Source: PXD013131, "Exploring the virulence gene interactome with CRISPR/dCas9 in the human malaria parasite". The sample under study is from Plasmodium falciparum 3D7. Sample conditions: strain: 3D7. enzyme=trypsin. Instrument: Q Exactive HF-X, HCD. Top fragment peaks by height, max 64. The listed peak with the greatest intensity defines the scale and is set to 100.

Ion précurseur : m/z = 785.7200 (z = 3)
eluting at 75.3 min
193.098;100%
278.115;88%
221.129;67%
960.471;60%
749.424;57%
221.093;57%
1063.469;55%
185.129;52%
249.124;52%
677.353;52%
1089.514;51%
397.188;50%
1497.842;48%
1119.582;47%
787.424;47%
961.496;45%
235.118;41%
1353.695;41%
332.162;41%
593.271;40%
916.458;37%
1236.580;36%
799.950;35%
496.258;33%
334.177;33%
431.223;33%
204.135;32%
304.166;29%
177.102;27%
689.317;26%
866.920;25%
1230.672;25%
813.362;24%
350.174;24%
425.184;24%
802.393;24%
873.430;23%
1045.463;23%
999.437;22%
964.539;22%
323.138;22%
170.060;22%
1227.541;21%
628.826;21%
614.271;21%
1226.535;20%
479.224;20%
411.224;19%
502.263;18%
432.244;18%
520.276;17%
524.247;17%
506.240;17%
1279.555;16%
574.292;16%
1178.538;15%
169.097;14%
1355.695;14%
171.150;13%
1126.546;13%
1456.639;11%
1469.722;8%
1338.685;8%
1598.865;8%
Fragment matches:
y(4)	506.240
y(5)	593.271
y(11)	1119.582
y(12)^2	628.826
y(13)	1353.695
y(13)^2	677.353
y(16)^2	866.920
y(17)^2	916.458
b(2)	221.093
b(3)	278.115
b(4)	425.184
b(5)	524.247
b(11)	1236.580
a(2)	193.098
a(4)	397.188
a(5)	496.258
internal GFV	304.166
Candidates, best first:
1. GYGFVVYTDPHSAALAISNMNK (very strong)
PTMs: none
Elemental formula: C106H159N27O32S
Error: +0.7 ppm
Backbone bonds with an ion: 10 of 21
Precursor neutral mass: 2354.138 Da